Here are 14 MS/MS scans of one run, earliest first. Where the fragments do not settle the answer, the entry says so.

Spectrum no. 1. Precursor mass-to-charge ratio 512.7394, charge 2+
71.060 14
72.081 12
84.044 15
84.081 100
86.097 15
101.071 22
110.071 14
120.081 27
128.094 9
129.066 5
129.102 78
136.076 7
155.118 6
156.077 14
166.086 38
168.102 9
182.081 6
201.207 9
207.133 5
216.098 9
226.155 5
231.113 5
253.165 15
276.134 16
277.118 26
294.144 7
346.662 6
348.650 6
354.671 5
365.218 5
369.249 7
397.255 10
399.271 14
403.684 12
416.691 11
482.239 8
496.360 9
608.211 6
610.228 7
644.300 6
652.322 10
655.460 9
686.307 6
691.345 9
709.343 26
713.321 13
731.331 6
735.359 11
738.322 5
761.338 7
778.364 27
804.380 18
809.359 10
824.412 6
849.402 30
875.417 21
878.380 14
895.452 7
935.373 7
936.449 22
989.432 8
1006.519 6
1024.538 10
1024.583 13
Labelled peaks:
mz,ion
84.044,Q-NH3 immonium
84.081,K-NH3 immonium
101.071,a2
120.081,F immonium
129.066,b2
166.086,y1
276.134,y2-H2O
277.118,y2-NH3
294.144,y2
644.300,b7
713.321,b8-H2O
731.331,b8
What it could be:
1. AGKDTNGSQF	0.90
Modifications: none | Error: +2.1 ppm | Organism: Homo sapiens | Observed mass: 1023.464 Da

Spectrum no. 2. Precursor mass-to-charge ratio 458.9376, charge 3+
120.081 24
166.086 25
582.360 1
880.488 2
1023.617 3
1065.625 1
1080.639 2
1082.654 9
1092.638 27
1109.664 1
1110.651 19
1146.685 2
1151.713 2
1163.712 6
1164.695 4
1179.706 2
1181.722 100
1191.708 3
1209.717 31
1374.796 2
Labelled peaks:
mz,ion
120.081,F immonium
166.086,y1
1023.617,b10
1082.654,a11
1092.638,b11-H2O
1110.651,b11
1181.722,a12
1191.708,b12-H2O
1209.717,b12
1374.796,precursor
What it could be:
1. VIRGQRKGAGSVF	0.90
Modifications: none | Error: +1.3 ppm | Organism: Homo sapiens | Observed mass: 1373.791 Da

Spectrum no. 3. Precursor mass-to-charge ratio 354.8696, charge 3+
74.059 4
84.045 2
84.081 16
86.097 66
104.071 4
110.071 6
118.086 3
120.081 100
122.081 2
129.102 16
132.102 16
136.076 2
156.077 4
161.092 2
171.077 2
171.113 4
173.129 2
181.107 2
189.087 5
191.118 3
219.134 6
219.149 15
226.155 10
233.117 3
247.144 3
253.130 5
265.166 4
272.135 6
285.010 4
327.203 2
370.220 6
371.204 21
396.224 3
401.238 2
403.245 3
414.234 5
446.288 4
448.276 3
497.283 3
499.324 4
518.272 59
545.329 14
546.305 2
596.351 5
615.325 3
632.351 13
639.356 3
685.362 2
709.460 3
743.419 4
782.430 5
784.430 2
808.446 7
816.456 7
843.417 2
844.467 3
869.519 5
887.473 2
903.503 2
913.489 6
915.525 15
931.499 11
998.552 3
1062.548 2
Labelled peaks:
mz,ion
74.059,T immonium
84.081,K-NH3 immonium
86.097,L/I immonium
120.081,F immonium
132.102,y1
161.092,int(TS-CO)
171.077,int(TS-H2O)
189.087,int(TS)
219.134,y2
219.149,a2
226.155,int(PK)
247.144,b2
272.135,int(RD)
327.203,int(PKT)
371.204,int(VRD)
403.245,b3
414.234,int(PKTS)
448.276,y4
497.283,int(RDPK)
518.272,b4
545.329,y5
615.325,b5
743.419,b6
816.456,y7
844.467,b7
903.503,a8
913.489,b8-H2O
915.525,y8
931.499,b8
What it could be:
1. FVRDPKTSL	0.99
Modifications: none | Error: +0.0 ppm | Organism: Homo sapiens | Observed mass: 1061.587 Da

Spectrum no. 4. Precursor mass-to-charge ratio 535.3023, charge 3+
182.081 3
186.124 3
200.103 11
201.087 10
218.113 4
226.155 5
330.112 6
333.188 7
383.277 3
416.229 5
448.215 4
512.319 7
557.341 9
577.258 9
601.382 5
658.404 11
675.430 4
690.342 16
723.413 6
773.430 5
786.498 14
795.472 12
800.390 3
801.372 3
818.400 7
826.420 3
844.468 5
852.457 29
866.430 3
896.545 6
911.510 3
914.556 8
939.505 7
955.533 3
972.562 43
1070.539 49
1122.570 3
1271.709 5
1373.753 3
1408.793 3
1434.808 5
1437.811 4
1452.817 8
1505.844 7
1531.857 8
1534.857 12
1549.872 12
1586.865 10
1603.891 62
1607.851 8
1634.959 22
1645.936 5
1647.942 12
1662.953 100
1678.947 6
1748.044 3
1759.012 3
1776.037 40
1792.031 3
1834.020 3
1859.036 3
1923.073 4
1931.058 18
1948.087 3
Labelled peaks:
mz,ion
333.188,y3
383.277,b3
448.215,y4
577.258,y5
601.382,b5
658.404,b6
690.342,y6
786.498,b7
800.390,y7-H2O
801.372,y7-NH3
818.400,y7
896.545,b8-H2O
914.556,b8
1271.709,b11
1603.891,precursor
What it could be:
1. RLIFAGKQLEDGRT	0.90
Modifications: none | Error: +0.5 ppm | Observed mass: 1602.885 Da
Looks chimeric with: KPPKPVSKMRMATPLLM(+15.99)QA, 4+, precursor 535.80. Ions: y2 218.113, b2 226.155, b13 1452.817, b14 1549.872, b15 1662.953, b16 1776.037, b17 1923.073

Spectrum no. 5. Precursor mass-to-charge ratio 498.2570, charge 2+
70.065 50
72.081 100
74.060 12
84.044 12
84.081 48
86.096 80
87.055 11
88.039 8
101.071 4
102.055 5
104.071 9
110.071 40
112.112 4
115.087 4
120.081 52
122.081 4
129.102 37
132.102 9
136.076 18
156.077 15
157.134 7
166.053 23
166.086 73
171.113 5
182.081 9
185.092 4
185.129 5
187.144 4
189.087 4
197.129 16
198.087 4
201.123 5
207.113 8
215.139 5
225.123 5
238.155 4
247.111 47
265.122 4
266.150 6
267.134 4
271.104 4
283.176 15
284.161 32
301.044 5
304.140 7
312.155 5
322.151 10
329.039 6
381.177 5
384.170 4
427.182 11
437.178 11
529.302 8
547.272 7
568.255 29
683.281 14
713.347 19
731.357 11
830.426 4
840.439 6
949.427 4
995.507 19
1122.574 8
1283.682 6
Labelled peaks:
mz,ion
70.065,P immonium
72.081,V immonium
74.060,T immonium
84.044,E-H2O immonium
84.081,K-NH3 immonium
102.055,E immonium
120.081,F immonium
166.086,y1
189.087,b2
266.150,int(PSV-H2O)
284.161,int(PSV)
547.272,b5
713.347,b7-H2O
731.357,b7
830.426,b8
995.507,precursor
What it could be:
1. STKTEPSVF	0.90
Modifications: none | Error: +2.3 ppm | Organism: Homo sapiens | Observed mass: 994.499 Da

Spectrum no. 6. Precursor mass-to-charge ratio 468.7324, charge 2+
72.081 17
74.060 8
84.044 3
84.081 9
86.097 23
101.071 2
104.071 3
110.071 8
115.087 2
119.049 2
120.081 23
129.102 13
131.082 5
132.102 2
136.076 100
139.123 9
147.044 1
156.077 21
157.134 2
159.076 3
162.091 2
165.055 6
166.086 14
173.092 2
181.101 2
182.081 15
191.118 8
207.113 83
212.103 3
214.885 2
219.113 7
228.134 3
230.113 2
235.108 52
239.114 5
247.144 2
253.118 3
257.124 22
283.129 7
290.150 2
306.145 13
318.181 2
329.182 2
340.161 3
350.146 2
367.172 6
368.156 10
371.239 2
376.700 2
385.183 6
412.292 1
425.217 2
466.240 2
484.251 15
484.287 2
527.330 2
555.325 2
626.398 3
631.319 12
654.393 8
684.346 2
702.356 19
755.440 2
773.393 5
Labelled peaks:
mz,ion
72.081,V immonium
74.060,T immonium
84.044,Q-NH3 immonium
101.071,Q immonium
110.071,H immonium
120.081,F immonium
136.076,Y immonium
156.077,y1
191.118,int(AF-CO)
207.113,a2
212.103,int(QT-H2O)
219.113,int(AF)
228.134,int(VQ)
230.113,int(QT)
235.108,b2
239.114,y2-H2O
247.144,int(FV)
257.124,y2
290.150,int(AAF)
306.145,b3
318.181,int(AFV)
329.182,int(VQT)
367.172,y3-H2O
368.156,y3-NH3
385.183,y3
466.240,y4-H2O
484.251,y4
631.319,y5
684.346,y6-H2O
702.356,y6
773.393,y7
What it could be:
1. YAAFVQTH	0.99
Modifications: none | Error: +0.1 ppm | Organism: Homo sapiens | Observed mass: 935.450 Da

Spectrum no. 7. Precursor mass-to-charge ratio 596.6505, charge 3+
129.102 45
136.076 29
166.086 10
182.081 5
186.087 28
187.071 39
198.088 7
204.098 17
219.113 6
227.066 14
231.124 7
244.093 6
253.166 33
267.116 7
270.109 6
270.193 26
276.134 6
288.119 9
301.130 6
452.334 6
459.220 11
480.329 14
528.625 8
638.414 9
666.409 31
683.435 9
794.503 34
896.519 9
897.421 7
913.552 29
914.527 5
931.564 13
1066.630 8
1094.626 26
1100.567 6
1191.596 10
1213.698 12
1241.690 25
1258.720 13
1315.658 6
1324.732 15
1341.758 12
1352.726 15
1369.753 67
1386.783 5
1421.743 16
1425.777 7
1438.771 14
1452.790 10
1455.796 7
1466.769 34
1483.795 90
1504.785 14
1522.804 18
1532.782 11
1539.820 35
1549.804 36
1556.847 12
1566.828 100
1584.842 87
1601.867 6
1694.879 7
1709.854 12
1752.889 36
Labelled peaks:
mz,ion
136.076,Y immonium
186.087,y2-H2O
187.071,y2-NH3
204.098,y2
253.166,b2-NH3
270.193,b2
276.134,int(FQ)
288.119,y3-NH3
301.130,int(HY)
452.334,a4
480.329,b4
638.414,a5
666.409,b5
794.503,b6
913.552,b7-H2O
914.527,b7-NH3
931.564,b7
1066.630,a8
1094.626,b8
1213.698,a9
1241.690,b9
1341.758,a10
1352.726,b10-NH3
1369.753,b10
1455.796,a11
1466.769,b11-NH3
1483.795,b11
1556.847,a12
1566.828,b12-H2O
1584.842,b12
1694.879,b13-H2O
What it could be:
1. IRPLWKHYFQNTQG	0.99
Modifications: none | Error: +1.6 ppm | Organism: Homo sapiens | Observed mass: 1786.930 Da

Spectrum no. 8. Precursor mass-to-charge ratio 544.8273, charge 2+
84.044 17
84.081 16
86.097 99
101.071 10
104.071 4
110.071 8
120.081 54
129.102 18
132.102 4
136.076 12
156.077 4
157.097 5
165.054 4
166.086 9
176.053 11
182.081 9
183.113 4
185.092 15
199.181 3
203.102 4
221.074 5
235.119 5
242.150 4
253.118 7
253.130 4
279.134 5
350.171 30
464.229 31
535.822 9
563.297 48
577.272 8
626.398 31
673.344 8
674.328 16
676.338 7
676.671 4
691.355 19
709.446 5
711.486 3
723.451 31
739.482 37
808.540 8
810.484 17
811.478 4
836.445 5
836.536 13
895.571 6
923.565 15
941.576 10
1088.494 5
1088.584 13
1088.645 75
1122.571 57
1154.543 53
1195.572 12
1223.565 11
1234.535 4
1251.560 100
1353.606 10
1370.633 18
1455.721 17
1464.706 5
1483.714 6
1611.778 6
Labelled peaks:
mz,ion
84.081,K-NH3 immonium
86.097,L/I immonium
120.081,F immonium
166.086,y1
199.181,a2
253.118,y2
350.171,y3
535.822,precursor-H2O++
626.398,b5
711.486,a6
739.482,b6
808.540,a7
836.536,b7
895.571,a8
923.565,b8
1088.645,precursor
What it could be:
1. ILRKDIPSF	0.98
Modifications: none | Error: +1.0 ppm | Organism: Homo sapiens | Observed mass: 1087.640 Da

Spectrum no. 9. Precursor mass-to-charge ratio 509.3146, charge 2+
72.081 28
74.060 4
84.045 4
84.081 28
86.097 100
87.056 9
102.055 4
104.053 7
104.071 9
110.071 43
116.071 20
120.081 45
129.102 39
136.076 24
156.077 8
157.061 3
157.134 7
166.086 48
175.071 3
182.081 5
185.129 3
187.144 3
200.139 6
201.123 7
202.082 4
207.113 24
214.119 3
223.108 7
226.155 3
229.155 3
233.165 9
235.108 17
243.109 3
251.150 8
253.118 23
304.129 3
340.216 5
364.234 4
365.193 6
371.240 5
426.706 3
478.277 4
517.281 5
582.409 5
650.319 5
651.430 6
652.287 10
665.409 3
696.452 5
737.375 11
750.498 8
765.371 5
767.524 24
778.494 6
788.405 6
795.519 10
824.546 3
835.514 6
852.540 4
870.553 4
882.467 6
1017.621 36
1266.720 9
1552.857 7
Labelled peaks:
mz,ion
72.081,V immonium
84.081,K-NH3 immonium
86.097,L/I immonium
87.056,N immonium
120.081,F immonium
166.086,y1
223.108,y2
340.216,b6-NH3++
582.409,b5
696.452,b6
767.524,a7
778.494,b7-NH3
795.519,b7
824.546,a8
835.514,b8-NH3
852.540,b8
1017.621,precursor
What it could be:
1. RAKLLNVGF	0.95
Modifications: none | Error: +1.5 ppm | Observed mass: 1016.615 Da

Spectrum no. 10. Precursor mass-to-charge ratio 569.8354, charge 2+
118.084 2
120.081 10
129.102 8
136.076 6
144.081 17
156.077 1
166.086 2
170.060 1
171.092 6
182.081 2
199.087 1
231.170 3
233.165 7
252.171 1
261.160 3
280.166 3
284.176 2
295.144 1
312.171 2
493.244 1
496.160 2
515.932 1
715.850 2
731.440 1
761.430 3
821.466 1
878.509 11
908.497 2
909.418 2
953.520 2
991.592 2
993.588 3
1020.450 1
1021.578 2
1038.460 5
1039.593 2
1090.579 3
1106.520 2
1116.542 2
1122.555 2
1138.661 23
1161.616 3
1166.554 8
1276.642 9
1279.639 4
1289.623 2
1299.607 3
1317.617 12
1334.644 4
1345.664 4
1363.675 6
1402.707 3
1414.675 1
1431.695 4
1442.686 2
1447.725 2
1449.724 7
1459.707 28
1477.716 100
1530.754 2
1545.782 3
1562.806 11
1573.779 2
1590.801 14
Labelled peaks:
mz,ion
118.084,y1
120.081,F immonium
231.170,y2
233.165,a2
261.160,b2
731.440,y6
821.466,b6
878.509,y7
908.497,b7
991.592,y8
993.588,a8
1021.578,b8
1138.661,precursor
What it could be:
1. FLFERKSIV	0.90
Modifications: none | Error: +1.4 ppm | Organism: Homo sapiens | Observed mass: 1137.656 Da

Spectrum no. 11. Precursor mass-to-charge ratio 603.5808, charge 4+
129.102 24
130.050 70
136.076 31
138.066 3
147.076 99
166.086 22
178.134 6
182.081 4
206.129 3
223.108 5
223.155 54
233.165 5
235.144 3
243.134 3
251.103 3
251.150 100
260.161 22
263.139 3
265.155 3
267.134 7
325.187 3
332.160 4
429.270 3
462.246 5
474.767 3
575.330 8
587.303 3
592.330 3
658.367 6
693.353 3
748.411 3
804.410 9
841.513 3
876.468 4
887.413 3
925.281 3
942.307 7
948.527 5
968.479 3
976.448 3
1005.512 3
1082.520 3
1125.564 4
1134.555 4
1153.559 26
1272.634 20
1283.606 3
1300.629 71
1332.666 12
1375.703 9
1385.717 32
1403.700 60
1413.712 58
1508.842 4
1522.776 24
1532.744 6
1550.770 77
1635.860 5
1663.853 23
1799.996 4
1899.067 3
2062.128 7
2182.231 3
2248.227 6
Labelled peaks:
mz,ion
129.102,y1-H2O
136.076,Y immonium
223.108,a2
251.103,b2
332.160,b3-H2O
592.330,y6
804.410,y8
1508.842,y14
1799.996,y16
1899.067,y17
2062.128,y18
2248.227,y20
What it could be:
1. YSVYVYKVLKQVHPDTGISSK	0.90
Modifications: none | Error: +1.8 ppm | Observed mass: 2410.294 Da

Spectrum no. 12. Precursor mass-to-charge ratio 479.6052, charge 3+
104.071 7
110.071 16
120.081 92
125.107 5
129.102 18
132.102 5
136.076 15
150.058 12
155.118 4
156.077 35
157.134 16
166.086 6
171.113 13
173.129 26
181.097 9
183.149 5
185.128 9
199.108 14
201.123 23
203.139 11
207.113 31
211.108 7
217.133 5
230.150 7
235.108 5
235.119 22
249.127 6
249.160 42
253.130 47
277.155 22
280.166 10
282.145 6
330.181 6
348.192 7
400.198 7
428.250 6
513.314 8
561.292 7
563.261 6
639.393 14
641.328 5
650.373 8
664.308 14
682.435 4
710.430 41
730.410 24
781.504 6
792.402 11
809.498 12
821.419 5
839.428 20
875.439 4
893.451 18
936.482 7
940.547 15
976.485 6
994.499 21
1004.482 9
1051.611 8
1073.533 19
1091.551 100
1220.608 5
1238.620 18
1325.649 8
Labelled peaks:
mz,ion
110.071,H immonium
120.081,F immonium
157.134,a2
185.128,b2
513.314,y5
650.373,y6
What it could be:
1. ALAEFAALHGPALR	0.60
Observed mass: 1435.794 Da
Looks chimeric with: LSFPTTKTYFPH, 3+, precursor 480.25. Ions: y1 156.077, b2 201.123, y2 253.130, b3 348.192, y3 400.198, y4 563.261, y5 664.308, y6 792.402, y7 893.451, y8 994.499, y9 1091.551, y10 1238.620, y11 1325.649

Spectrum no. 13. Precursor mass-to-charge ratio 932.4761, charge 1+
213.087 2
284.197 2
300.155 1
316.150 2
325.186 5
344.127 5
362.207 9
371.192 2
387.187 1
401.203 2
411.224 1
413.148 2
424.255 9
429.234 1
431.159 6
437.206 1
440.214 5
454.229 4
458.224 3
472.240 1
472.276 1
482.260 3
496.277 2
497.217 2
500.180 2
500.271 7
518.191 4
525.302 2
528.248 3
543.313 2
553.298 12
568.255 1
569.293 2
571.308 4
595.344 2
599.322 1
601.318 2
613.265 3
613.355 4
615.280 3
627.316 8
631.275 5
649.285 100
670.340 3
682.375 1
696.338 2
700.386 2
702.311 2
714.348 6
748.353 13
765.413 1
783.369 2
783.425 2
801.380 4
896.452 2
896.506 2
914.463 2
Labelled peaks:
mz,ion
213.087,int(PD)
284.197,b3
344.127,int(PDM)
431.159,int(PDMS)
437.206,y4
496.277,b5
518.191,int(PDMSS)
599.322,a6
627.316,b6
631.275,y6-H2O
649.285,y6
696.338,b7-H2O
714.348,b7
748.353,y7
783.369,b8-H2O
801.380,b8
914.463,precursor-H2O
What it could be:
1. LAVPDMSSL	0.99
Modifications: none | Error: +0.4 ppm | Organism: Homo sapiens | Observed mass: 931.469 Da

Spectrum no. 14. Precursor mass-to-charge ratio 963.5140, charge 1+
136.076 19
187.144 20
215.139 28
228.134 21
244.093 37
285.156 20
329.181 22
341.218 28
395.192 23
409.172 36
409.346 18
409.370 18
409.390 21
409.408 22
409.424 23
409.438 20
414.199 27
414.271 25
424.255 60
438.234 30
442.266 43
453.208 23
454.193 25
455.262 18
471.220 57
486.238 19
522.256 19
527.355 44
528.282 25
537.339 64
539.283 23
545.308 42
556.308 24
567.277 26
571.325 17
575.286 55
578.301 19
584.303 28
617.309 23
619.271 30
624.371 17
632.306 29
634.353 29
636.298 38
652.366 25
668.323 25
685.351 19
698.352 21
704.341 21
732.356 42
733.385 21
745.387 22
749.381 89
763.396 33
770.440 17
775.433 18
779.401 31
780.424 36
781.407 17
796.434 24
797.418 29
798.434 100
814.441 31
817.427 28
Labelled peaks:
mz,ion
187.144,a2
215.139,b2
228.134,int(LGG)
285.156,int(GLN)
341.218,int(ILGG)
409.172,y3
414.199,int(GLNE)
414.271,a5
424.255,b5-H2O
442.266,b5
522.256,y4
537.339,b6-H2O
619.271,y6-NH3
636.298,y6
652.366,b7-NH3
732.356,y7-NH3
749.381,y7
770.440,a8
780.424,b8-H2O
781.407,b8-NH3
798.434,b8
What it could be:
1. TILGGLNEF	0.90
2. NIITINEF	0.10
More than one sequence is compatible with the scan.
Modifications: none | Error: -0.6 ppm | Organism: Homo sapiens | Observed mass: 962.507 Da

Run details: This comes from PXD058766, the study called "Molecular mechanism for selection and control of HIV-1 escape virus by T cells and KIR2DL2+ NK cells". The study covers Homo sapiens and Human immunodeficiency virus 1. Recorded for this sample: strain: CD4.221-C*12:02; material: B lymphoblastoid cells; treatment: HIV-1 NL4-3 PolV472A infection; genotype: virus Pol V472A mutant; time: 3 days post infection; extract: HLA class I peptides (W6/32 immunoprecipitation); fraction: odd fraction pool. No enzymatic digestion preceded the measurement of these peptides. The mass spectrometer used for acquisition was Q Exactive HF.